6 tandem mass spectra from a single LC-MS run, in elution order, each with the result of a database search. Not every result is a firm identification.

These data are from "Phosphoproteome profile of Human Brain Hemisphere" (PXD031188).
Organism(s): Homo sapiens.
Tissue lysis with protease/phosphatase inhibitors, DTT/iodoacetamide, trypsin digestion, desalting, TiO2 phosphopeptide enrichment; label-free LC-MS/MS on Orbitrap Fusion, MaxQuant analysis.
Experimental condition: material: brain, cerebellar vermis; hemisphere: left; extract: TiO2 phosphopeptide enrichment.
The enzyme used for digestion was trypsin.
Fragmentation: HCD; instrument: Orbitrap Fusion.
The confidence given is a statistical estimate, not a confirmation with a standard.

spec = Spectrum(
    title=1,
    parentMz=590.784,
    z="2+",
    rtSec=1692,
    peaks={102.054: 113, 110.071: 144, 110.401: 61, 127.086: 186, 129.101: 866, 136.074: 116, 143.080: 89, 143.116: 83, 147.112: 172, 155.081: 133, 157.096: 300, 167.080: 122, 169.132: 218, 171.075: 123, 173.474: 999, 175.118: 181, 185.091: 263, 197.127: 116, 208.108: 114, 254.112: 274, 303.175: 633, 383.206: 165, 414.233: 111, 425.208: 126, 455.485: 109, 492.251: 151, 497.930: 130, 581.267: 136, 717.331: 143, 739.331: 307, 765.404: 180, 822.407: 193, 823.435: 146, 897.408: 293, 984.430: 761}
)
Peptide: VPSSASAYDQR, 99%
Molecular formula: C49H77N15O19
Calculated mass: 1179.5520 Da
Explained intensity: 33%
Bond coverage: 6 of 10
Peak identities: 175.118 y1 | 303.175 y2 | 581.267 y4 | 739.331 y6 | 897.408 y8 | 984.430 y9 | 197.127 b2 | 169.132 a2 | 136.074 imm(Y)

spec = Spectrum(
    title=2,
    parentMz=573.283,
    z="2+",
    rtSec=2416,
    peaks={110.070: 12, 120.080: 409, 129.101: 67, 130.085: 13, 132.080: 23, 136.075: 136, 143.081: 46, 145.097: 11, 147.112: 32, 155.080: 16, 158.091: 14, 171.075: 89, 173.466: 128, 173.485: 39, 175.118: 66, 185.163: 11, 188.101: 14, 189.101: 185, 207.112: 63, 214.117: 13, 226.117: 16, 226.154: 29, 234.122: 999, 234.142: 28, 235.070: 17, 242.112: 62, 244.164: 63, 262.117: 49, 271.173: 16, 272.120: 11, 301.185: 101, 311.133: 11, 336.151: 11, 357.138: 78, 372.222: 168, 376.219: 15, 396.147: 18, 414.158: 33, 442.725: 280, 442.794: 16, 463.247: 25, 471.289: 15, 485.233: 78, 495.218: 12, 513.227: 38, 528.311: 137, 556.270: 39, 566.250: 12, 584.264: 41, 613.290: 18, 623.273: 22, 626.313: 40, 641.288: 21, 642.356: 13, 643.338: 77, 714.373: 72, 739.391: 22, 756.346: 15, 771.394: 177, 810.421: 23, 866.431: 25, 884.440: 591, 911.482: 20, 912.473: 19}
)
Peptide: FNEHIKDDK, 25%
Peak identities: 147.112 y1 | 262.117 b2 | 884.440 b7 | 442.725 b7++ | 129.101 y1-H2O | 130.085 y1-NH3 | 866.431 b7-H2O | 234.122 a2 | 110.070 imm(H) | 120.080 imm(F)

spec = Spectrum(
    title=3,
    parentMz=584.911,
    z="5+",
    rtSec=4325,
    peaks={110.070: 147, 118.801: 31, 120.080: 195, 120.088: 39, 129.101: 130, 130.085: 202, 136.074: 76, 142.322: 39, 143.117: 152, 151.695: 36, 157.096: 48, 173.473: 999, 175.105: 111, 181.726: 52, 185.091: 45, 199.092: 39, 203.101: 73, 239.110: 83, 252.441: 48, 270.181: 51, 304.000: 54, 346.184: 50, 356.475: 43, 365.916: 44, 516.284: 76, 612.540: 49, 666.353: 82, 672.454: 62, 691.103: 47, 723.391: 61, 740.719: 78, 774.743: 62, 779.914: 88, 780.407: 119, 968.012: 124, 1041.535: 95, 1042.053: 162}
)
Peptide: TTGIVETHFTFKNLHFRLFDVGGQR, 90%
Molecular formula: C134H202N38O36
Calculated mass: 2919.5144 Da
Explained intensity: 28%
Bond coverage: 6 of 24
Peak identities: 516.284 y5 | 666.353 y11++ | 779.914 y13++ | 968.012 y16++ | 1041.535 y17++ | 203.101 b2 | 185.091 b2-H2O | 175.105 a2 | 270.181 int GIV | 110.070 imm(H) | 120.080 imm(F)

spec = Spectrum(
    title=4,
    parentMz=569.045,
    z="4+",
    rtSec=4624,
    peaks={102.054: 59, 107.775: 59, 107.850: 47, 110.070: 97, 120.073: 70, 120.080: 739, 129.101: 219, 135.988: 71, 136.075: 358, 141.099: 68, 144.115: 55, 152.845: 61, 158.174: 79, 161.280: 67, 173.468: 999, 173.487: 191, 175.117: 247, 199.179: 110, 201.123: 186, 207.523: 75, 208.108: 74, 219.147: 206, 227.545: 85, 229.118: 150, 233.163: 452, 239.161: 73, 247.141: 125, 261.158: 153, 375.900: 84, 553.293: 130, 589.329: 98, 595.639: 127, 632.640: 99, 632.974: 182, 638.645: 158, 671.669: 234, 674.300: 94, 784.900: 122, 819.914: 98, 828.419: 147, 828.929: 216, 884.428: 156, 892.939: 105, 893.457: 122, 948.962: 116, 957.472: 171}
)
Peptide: IFVEESIYDEFVRRSVER, 90%
Molecular formula: C102H157N27O32
Calculated mass: 2272.1488 Da
Explained intensity: 58%
Bond coverage: 7 of 17
Peak identities: 175.117 y1 | 589.329 y9++ | 784.900 y12++ | 828.419 y13++ | 892.939 y14++ | 595.639 y14+++ | 957.472 y15++ | 638.645 y15+++ | 671.669 y16+++ | 261.158 b2 | 819.914 y13-NH3++ | 884.428 y14-NH3++ | 948.962 y15-NH3++ | 233.163 a2 | 201.123 int SI | 219.147 int FV-CO | 229.118 int VE | 247.141 int FV | 102.054 imm(E) | 120.080 imm(F) | 136.075 imm(Y) | 828.929 y13++ isotope

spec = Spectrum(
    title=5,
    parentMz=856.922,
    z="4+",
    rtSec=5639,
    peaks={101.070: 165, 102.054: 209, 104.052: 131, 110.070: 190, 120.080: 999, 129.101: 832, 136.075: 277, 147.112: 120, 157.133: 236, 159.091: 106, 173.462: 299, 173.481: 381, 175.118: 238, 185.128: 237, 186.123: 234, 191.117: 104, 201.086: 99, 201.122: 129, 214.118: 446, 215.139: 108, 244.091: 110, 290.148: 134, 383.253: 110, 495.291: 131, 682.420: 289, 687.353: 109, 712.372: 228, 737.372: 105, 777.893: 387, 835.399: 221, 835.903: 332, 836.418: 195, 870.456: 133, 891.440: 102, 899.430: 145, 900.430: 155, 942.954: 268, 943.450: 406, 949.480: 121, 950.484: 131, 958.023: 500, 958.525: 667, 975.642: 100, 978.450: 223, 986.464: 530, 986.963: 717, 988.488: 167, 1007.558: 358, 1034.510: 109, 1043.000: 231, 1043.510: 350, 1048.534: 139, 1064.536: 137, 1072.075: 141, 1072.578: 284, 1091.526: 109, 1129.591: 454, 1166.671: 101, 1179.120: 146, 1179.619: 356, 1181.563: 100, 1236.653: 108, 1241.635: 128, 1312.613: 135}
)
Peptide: IAENFKVFDFELSSQDMTTLLSYNRNWR, 90%
Molecular formula: C154H230N40O47S
Calculated mass: 3423.6558 Da
Explained intensity: 44%
Bond coverage: 10 of 27
Peak identities: 175.118 y1 | 712.372 y11++ | 777.893 y12++ | 835.399 y13++ | 899.430 y14++ | 942.954 y15++ | 986.464 y16++ | 1043.000 y17++ | 185.128 b2 | 1064.536 b9 | 978.450 y7-NH3 | 1091.526 y8-NH3 | 157.133 a2 | 101.070 imm(Q) | 102.054 imm(E) | 104.052 imm(M) | 120.080 imm(F) | 136.075 imm(Y) | 159.091 imm(W) | 835.903 y13++ isotope | 943.450 y15++ isotope | 986.963 y16++ isotope | 1043.510 y17++ isotope

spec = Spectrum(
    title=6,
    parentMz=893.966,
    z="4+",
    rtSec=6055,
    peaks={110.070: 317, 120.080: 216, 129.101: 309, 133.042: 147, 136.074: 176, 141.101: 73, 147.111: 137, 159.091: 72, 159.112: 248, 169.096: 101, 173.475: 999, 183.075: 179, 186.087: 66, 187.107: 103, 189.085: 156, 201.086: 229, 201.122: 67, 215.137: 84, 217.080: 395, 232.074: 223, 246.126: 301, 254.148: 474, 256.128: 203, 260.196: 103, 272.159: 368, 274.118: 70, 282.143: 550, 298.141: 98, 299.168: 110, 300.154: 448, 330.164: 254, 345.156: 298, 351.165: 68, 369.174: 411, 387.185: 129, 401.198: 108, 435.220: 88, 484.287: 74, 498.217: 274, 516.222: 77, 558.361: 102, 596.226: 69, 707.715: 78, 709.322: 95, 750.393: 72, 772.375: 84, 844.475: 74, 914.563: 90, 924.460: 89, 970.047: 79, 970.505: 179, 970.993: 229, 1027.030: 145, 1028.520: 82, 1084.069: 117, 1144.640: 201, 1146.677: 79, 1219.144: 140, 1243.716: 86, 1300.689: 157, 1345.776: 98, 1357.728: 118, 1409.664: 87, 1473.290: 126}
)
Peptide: [Acetyl]-ASVSELAC[Carbamidomethyl]IYSALILHDDEVTVTEDKINALIK, 90%
Molecular formula: C157H258N38O54S
Calculated mass: 3571.8331 Da
Explained intensity: 51%
Bond coverage: 14 of 31
Peak identities: 147.111 y1 | 260.196 y2 | 558.361 y5 | 914.563 y8 | 1144.640 y10 | 1243.716 y11 | 970.505 y17++ | 1027.030 y18++ | 1219.144 y22++ | 1300.689 y23++ | 201.086 b2 | 300.154 b3 | 387.185 b4 | 516.222 b5 | 129.101 y1-H2O | 183.075 b2-H2O | 282.143 b3-H2O | 369.174 b4-H2O | 498.217 b5-H2O | 272.159 a3 | 299.168 int INA | 330.164 int SEL | 345.156 int LAC[Carbamidomethyl] | 401.198 int SELA | 435.220 int IYSA | 110.070 imm(H) | 133.042 imm(C(cam)) | 136.074 imm(Y)